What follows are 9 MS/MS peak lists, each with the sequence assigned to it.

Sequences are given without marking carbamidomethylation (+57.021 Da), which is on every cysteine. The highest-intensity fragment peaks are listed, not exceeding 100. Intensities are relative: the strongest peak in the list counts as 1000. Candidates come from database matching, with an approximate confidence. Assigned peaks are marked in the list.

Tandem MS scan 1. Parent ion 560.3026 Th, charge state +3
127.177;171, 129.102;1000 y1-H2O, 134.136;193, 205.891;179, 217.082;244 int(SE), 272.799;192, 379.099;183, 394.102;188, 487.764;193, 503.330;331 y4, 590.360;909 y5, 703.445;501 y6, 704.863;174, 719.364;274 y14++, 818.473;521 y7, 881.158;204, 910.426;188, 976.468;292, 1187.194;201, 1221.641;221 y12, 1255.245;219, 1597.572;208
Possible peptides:
1) KISEAGSSTDLSSLRK (90%)
Bonds covered: 6 of 15 | Source protein: Hsp90 co-chaperone Cdc37 (LOC113499391, A0A7E5W5A9)

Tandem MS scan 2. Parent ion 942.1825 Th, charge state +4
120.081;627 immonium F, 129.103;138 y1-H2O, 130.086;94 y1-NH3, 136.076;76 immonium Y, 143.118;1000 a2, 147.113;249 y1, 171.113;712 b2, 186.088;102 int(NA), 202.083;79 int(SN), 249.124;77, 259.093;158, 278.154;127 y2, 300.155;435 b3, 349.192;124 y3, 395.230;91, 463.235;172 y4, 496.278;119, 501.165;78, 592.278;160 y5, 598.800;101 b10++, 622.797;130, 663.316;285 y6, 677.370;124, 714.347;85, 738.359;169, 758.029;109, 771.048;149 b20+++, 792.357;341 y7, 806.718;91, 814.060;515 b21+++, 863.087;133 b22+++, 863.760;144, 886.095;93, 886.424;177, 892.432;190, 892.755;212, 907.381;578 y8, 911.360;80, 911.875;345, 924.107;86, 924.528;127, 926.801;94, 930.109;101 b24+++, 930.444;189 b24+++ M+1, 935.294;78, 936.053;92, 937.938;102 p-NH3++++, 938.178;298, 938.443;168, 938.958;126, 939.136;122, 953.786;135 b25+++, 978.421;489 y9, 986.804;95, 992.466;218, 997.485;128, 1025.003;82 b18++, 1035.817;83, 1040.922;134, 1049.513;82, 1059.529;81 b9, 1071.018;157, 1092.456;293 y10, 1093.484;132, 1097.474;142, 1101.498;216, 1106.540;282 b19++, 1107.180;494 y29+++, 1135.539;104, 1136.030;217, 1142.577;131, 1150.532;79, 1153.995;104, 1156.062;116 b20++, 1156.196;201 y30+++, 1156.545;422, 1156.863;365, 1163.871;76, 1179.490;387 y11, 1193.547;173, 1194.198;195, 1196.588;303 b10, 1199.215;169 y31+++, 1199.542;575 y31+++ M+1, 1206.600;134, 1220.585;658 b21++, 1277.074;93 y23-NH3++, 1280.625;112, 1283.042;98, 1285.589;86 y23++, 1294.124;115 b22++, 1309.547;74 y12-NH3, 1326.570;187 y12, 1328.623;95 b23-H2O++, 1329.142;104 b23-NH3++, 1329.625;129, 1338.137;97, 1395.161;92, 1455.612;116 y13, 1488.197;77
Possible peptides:
1) AVEFPMDRLHPHNGRGYAYVEFSNADEAENAMK (99%)
Bonds covered: 20 of 32 | Source protein: RNA-binding protein with serine-rich domain 1-A-like isoform X1 (LOC113498912, A0A7E5W2Y7)

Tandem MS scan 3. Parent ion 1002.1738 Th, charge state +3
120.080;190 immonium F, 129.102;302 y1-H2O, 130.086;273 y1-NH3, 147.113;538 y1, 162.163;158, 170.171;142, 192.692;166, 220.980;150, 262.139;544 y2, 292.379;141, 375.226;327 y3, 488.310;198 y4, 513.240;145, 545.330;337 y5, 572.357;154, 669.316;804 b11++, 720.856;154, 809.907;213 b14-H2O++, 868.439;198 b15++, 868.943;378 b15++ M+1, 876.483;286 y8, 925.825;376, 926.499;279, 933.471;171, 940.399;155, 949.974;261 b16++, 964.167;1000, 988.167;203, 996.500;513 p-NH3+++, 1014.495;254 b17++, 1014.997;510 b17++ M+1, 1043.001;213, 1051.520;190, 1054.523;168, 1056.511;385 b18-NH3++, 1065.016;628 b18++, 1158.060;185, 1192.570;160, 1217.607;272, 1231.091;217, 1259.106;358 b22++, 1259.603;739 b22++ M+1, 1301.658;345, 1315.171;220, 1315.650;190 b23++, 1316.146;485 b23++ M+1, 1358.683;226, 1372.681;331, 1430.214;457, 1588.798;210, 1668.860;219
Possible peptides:
1) DDRYFARLGQDVLSVYETPSFGLLDK (90%)
Bonds covered: 10 of 25 | Source protein: Eukaryotic translation initiation factor 3 subunit B (LOC113494682, A0A7E5VL21)

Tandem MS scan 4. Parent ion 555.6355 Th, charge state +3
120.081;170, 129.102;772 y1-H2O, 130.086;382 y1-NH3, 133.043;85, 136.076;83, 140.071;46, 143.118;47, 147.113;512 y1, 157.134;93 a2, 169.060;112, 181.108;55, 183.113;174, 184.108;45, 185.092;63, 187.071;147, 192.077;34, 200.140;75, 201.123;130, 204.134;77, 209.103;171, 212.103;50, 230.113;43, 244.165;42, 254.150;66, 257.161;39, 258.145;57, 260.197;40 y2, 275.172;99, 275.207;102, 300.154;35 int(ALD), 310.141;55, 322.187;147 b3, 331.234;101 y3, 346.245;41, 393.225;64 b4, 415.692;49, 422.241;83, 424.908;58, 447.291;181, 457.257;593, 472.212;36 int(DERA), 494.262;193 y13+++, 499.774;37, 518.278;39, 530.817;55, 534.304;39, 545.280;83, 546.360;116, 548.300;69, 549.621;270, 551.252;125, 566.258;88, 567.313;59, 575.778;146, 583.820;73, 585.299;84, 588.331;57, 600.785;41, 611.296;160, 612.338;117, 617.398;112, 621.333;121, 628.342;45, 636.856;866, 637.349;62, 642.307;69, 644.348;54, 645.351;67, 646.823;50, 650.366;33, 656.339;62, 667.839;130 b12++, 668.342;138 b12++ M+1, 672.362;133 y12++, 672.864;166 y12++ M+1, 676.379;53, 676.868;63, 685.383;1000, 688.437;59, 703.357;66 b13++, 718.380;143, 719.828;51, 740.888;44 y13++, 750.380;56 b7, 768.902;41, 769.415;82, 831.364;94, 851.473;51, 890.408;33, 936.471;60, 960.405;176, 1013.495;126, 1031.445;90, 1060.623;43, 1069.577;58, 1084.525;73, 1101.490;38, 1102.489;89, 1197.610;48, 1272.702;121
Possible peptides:
1) LAHAELDERALDALK (99%)
Bonds covered: 7 of 14 | Source protein: Heterogeneous nuclear ribonucleoprotein R (LOC113496737, A0A7E5VUB5)

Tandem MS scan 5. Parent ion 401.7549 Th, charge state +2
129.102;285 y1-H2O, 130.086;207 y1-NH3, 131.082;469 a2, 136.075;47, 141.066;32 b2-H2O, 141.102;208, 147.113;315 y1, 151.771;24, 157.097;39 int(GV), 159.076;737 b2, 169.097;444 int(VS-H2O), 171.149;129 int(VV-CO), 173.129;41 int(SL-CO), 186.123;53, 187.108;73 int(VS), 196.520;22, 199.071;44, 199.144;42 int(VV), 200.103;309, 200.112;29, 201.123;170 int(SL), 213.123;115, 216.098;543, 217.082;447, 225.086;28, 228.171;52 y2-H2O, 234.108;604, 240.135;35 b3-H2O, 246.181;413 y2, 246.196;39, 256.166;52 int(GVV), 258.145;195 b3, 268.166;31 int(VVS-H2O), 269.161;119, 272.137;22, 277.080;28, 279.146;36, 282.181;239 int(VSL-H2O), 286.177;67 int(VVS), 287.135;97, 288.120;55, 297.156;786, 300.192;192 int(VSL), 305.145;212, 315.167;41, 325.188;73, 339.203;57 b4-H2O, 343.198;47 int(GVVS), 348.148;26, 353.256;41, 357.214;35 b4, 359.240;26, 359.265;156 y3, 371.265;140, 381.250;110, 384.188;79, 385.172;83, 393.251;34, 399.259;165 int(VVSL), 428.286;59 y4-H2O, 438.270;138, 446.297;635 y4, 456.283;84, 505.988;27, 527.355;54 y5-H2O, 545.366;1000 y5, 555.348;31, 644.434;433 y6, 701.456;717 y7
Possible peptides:
1) TGVVSLVK (99%)
Bonds covered: 7 of 7 | Source protein: Rho guanine nucleotide exchange factor 28 (LOC113495890, A0A7E5VQY6)

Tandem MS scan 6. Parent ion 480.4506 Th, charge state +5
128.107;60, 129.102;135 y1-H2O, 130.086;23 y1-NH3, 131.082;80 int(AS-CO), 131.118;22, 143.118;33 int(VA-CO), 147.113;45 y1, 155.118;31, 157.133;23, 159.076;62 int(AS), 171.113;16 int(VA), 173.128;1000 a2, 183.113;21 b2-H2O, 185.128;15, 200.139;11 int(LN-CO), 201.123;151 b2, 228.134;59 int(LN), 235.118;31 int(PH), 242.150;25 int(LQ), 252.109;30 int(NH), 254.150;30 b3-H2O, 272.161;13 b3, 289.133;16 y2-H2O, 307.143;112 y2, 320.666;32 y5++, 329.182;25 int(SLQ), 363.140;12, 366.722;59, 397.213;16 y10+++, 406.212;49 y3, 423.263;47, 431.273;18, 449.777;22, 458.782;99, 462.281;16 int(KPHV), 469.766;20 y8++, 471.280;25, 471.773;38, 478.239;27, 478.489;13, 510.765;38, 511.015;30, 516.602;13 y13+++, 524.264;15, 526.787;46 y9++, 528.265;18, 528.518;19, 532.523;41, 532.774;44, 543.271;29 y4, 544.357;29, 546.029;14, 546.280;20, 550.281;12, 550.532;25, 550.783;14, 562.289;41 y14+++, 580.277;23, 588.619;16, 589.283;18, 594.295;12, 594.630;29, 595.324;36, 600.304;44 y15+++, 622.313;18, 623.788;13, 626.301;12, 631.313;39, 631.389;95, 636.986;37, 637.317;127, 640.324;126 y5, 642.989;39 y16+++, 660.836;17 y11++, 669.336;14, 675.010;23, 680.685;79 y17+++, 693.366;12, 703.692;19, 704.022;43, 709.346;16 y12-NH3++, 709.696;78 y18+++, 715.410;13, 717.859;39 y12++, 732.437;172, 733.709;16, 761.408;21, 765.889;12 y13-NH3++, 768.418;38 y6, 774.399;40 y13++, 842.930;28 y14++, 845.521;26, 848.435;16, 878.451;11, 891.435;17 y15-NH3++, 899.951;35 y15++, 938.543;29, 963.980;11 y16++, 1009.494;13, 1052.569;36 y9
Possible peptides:
1) TVASLQNHLNMHNGIKPHVCK (99%)
Bonds covered: 18 of 20 | Source protein: Transcriptional repressor CTCFL-like (LOC113503682, A0A7E5WLA4)

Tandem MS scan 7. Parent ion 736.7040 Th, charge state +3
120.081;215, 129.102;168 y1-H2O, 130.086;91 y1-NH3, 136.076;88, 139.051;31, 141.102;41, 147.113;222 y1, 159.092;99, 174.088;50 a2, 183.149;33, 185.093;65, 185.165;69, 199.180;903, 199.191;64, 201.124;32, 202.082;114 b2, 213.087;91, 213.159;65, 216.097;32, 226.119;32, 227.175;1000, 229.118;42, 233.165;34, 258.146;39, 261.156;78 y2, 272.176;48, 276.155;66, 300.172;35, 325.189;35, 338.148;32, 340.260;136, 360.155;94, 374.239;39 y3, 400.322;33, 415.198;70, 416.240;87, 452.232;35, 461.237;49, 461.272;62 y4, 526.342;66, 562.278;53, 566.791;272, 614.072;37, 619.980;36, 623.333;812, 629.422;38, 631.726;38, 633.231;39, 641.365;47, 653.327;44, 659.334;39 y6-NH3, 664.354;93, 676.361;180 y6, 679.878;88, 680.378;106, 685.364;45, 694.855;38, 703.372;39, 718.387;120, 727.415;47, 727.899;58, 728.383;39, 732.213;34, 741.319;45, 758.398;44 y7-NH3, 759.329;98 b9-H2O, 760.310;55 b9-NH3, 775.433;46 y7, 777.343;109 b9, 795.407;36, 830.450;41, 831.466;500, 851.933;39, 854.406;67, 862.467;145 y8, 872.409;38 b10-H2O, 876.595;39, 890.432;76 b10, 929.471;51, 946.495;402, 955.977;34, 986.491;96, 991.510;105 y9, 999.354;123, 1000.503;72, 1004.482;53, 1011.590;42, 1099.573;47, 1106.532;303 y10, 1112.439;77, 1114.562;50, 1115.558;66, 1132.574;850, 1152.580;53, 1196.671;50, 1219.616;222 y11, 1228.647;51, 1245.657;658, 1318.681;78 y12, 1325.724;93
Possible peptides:
1) NSSTTSAGALVIDESVNTSLNK (99%)
Bonds covered: 13 of 21

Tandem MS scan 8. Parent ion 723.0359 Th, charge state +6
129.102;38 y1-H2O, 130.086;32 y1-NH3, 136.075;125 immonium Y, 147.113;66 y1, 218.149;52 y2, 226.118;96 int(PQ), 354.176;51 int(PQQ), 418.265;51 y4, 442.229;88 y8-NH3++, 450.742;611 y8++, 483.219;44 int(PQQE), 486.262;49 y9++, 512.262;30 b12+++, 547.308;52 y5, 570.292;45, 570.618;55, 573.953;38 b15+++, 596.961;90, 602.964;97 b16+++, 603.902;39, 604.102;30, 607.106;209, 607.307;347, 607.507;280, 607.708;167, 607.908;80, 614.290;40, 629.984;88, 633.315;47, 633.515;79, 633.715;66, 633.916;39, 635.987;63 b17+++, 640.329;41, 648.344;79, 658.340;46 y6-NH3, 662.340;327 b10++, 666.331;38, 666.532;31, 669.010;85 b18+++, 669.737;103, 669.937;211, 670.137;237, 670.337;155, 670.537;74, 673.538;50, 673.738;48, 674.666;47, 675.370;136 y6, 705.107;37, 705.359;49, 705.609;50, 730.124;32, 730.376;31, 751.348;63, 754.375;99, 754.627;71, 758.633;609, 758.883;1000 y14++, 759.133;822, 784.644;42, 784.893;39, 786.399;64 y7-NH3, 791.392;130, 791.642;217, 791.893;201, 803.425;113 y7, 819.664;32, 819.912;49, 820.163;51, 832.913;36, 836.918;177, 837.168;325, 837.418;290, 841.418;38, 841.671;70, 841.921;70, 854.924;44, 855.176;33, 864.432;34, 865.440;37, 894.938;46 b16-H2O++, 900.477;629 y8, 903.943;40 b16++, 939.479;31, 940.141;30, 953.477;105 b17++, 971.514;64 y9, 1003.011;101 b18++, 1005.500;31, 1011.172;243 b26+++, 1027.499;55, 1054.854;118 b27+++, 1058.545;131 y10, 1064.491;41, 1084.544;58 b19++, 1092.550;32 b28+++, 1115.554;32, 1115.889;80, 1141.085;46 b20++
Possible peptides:
1) YHRLMRVETHPNGGASVVYLHQRDVDMLSAPQQESLAK (99%)
Bonds covered: 20 of 37 | Source protein: Uncharacterized protein LOC113496134 (LOC113496134, A0A7E5VRY9)

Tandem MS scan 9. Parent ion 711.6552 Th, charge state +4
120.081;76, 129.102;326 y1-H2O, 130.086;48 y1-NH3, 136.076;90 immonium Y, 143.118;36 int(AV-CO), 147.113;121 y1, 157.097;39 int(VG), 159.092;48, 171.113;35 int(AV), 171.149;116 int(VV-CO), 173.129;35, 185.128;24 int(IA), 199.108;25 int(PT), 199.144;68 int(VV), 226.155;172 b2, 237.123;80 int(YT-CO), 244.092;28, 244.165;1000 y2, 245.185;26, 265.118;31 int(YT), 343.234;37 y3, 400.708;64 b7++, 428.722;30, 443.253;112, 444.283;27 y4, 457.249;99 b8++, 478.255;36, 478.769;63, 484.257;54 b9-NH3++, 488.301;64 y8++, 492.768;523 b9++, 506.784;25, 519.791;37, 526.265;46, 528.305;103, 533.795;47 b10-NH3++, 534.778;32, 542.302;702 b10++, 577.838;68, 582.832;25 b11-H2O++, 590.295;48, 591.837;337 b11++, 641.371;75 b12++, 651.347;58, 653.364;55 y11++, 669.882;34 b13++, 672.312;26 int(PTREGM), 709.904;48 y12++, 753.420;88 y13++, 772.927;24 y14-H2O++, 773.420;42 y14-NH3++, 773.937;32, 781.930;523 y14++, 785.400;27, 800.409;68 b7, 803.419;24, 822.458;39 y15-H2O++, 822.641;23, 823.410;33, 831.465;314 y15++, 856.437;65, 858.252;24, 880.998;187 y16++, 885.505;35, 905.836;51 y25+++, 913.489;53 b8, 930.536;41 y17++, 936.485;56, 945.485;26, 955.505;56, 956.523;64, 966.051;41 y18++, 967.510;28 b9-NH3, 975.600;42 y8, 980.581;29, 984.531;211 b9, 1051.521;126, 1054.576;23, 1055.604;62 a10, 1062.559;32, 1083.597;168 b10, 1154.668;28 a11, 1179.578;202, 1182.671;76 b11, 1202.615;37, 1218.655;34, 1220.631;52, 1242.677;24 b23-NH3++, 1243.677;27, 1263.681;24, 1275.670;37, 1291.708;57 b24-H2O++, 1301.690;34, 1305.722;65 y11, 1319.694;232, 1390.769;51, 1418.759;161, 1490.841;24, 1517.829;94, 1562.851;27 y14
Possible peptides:
1) KPTREGMIAVVVGSITNDVRLYTVPK (90%)
Bonds covered: 16 of 25 | Source protein: Large ribosomal subunit protein eL18 (LOC113498215, A0A7E5W030)

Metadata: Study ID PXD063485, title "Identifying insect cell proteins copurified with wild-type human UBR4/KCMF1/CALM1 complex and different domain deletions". The sample originates from Trichoplusia ni. Human UBR4/KCMF1/CALM1 E4 ubiquitin ligase complexes (wild type and deletions of the KCMF1 ZZ-DZB domain, the UBR4 BS2 domain or the UBR4 UBL domain) were purified from insect cells. LC-MS identified insect proteins that copurify with the complexes, looking for proteins lost on domain deletion. Digests with three proteases were used to map the native N-termini of the copurified proteins. Each run is a combined search result covering several complex variants. Sample details: strain: High Five cells; material: purified recombinant human UBR4/KCMF1/CALM1 complex with copurified insect proteins; extract: HisTrap affinity and size-exclusion purification. Proteins were cut into peptides with trypsin. Mass spectrometer Orbitrap Exploris 480, fragmentation HCD.